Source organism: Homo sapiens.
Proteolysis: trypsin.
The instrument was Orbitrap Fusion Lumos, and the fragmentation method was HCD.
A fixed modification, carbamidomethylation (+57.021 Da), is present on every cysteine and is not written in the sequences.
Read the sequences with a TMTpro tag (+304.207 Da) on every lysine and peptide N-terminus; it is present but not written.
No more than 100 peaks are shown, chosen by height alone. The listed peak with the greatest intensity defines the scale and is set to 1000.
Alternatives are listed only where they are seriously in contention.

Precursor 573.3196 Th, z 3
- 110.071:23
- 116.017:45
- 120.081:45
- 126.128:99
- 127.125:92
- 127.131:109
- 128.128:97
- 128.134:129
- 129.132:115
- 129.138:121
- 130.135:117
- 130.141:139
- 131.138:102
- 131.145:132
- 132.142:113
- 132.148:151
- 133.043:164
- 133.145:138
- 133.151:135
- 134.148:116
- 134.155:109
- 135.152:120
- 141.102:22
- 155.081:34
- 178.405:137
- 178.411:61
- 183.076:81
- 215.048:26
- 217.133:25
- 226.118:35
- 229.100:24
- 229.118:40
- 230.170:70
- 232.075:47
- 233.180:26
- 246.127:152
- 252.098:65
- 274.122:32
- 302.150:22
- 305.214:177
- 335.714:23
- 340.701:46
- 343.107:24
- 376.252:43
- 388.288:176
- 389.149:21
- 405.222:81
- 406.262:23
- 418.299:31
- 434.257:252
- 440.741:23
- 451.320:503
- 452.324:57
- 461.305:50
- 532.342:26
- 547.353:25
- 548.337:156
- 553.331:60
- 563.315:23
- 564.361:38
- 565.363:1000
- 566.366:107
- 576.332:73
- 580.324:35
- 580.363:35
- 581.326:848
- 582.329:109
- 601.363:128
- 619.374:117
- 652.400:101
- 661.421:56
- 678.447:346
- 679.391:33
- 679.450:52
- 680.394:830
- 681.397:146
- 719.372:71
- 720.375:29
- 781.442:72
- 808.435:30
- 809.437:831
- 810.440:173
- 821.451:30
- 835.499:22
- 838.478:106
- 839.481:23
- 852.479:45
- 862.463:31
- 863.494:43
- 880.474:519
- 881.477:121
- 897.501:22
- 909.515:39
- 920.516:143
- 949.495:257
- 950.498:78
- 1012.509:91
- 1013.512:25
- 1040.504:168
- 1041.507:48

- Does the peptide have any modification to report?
  No, nothing to report.

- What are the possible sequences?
    EFVEACLNK	99%

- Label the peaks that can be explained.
  F immonium: 120.081
reporter ion: 126.128
reporter ion: 127.125
reporter ion: 127.131
reporter ion: 128.128
reporter ion: 128.134
reporter ion: 129.132
reporter ion: 129.138
reporter ion: 130.135
reporter ion: 130.141
reporter ion: 131.138
reporter ion: 131.145
reporter ion: 132.142
reporter ion: 132.148
C(cam) immonium: 133.043
reporter ion: 133.145
reporter ion: 133.151
reporter ion: 134.148
reporter ion: 134.155
reporter ion: 135.152
int VE: 229.118
int AC: 232.075
int CL-CO: 246.127
int CL: 274.122
whole tag: 305.214
a1: 406.262
b1: 434.257
y1: 451.320
y1 M+1: 452.324
y2-H2O: 547.353
y2-NH3: 548.337
a2: 553.331
b2-H2O: 563.315
y2: 565.363
y2 M+1: 566.366
b2: 581.326
b2 M+1: 582.329
a3: 652.400
y3-NH3: 661.421
y3: 678.447
y3 M+1: 679.450
b3: 680.394
b3 M+1: 681.397
a4: 781.442
b4: 809.437
b4 M+1: 810.440
y4-NH3: 821.451
y4: 838.478
y4 M+1: 839.481
a5: 852.479
b5-H2O: 862.463
b5: 880.474
b5 M+1: 881.477
y5: 909.515
a6: 1012.509
a6 M+1: 1013.512
b6: 1040.504
b6 M+1: 1041.507

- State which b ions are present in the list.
  b1, b2, b3, b4, b5 and b6.